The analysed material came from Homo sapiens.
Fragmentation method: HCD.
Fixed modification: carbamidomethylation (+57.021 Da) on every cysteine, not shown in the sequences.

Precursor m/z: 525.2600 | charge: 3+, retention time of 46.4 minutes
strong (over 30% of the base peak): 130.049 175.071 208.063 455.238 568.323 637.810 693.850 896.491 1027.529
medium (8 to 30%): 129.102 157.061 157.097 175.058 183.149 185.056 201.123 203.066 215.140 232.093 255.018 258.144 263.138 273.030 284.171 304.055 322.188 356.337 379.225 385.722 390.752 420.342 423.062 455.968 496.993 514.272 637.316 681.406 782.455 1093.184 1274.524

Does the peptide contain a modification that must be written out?
Nope.

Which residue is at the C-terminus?
Lysine (K).

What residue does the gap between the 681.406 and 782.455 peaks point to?
Between the peaks lies a gap of 101.049, matching threonine (T), for which the residue mass is 101.048.

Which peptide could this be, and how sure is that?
{"DSSSGLMNTLLNGHK": "99%"}

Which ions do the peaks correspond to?
y1-H2O	129.102
a2	175.071
b2-H2O	185.056
b2	203.066
int TL	215.140
int SSG	232.093
int SGL	258.144
y2	284.171
y4	455.238
y9^2+	514.272
y5	568.323
y6	681.406
y7	782.455
y8	896.491
y9	1027.529

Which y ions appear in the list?
y2, y4, y5, y6, y7, y8 and y9.

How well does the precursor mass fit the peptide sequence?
+1.0 ppm, based on a calculated m/z of 525.2595.